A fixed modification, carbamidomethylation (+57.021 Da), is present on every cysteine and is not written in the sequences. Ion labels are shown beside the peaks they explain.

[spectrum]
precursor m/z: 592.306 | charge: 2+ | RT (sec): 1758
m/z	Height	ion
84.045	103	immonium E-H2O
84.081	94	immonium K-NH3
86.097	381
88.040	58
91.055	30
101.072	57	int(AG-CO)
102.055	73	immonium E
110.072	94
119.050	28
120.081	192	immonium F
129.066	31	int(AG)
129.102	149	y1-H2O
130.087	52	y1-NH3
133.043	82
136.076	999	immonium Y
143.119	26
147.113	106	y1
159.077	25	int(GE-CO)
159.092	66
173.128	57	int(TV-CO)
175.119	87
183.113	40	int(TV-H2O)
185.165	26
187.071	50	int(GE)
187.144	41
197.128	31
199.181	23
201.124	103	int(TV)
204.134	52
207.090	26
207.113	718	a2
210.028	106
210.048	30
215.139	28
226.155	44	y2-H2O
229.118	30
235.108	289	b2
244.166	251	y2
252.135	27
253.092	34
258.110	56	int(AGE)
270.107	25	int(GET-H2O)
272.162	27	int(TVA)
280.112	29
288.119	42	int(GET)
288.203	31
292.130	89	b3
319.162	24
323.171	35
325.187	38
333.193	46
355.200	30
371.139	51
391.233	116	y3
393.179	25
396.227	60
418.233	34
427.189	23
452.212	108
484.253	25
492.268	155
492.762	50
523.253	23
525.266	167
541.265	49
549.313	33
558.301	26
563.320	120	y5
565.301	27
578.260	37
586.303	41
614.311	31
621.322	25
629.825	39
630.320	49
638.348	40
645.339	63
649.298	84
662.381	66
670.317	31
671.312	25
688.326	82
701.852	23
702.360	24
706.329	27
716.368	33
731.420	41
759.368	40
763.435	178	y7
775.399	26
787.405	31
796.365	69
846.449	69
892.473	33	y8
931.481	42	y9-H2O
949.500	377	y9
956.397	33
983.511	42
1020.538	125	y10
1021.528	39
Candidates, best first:
1. YAGETVATFPK (0.99)
Modified residues: none
Theoretical neutral mass: 1182.5921 Da
Explained intensity: 57%
Bonds covered: 8 of 10
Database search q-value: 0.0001
Measured neutral mass: 1182.597 Da

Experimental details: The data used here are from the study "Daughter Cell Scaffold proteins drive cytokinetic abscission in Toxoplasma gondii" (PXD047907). Biological source: Toxoplasma gondii GT1. Sample conditions: material: tachyzoites. For digestion, trypsin was used. The mass spectrometer used for acquisition was Q Exactive.